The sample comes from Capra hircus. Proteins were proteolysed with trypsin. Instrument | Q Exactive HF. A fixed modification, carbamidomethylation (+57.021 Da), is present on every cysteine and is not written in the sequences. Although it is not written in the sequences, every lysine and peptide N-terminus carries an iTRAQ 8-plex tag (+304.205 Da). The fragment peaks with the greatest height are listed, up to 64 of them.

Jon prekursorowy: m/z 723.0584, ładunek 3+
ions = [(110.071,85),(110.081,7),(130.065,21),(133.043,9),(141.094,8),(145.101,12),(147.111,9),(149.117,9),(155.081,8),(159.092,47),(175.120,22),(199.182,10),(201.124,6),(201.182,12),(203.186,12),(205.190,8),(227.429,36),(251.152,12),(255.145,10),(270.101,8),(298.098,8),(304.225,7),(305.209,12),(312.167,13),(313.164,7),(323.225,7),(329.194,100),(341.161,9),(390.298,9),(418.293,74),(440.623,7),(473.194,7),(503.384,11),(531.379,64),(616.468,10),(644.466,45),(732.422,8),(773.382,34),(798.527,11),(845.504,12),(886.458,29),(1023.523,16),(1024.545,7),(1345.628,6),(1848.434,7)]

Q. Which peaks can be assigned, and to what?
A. y3 (329.194), imm. H (110.071), b1 (418.293), b2 (531.379), imm. W (159.092), b3 (644.466), y7 (773.382), y8 (886.458), y1 (175.120), y9 (1023.523), y3-NH3 (312.167), internal HL (251.152), b5 (798.527), a2 (503.384), y2-NH3 (255.145), a3 (616.468), a1 (390.298), internal PGW (341.161), imm. C(cam) (133.043), internal CH-CO (270.101), internal PG (155.081), internal CH (298.098), internal TV (201.124)

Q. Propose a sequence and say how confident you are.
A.
- LLLPGWCHLTVEDGPR 0.99

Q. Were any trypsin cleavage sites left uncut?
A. Zero.

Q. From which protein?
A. Neurochondrin (NCDN, A0A452G816), residues 487 to 502; it is shared, with other genes numbering 1.